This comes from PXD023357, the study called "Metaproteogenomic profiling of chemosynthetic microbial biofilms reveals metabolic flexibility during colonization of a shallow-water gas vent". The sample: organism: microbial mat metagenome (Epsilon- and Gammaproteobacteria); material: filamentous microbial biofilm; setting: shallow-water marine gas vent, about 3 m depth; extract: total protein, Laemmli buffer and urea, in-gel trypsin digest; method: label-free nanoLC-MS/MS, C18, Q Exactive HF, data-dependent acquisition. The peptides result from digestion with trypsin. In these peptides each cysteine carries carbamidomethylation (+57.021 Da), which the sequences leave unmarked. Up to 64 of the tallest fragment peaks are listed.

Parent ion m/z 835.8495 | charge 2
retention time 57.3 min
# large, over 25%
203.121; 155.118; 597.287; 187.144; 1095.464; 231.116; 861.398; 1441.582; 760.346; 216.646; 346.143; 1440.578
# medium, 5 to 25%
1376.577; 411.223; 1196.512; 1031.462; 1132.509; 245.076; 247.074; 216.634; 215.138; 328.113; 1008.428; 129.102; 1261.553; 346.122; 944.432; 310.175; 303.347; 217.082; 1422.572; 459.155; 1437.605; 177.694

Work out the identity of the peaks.
310.175 y2
411.223 y3
597.287 y5
760.346 y6
861.398 y7
1008.428 y8
1095.464 y9
1196.512 y10
1440.578 y12
231.116 b2
346.143 b3
129.102 y1-H2O
944.432 y8-CH4SO
1031.462 y9-CH4SO
1132.509 y10-CH4SO
1261.553 y11-CH4SO
1376.577 y12-CH4SO
1422.572 y12-H2O
203.121 a2
217.082 int(DE-CO)
245.076 int(DE)
247.074 int(MD)
328.113 int(DET-H2O)
346.122 int(DET)
1441.582 y12 isotope

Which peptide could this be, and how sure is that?
* VMDETSM[Oxidation]TYGETYK (confidence 99%)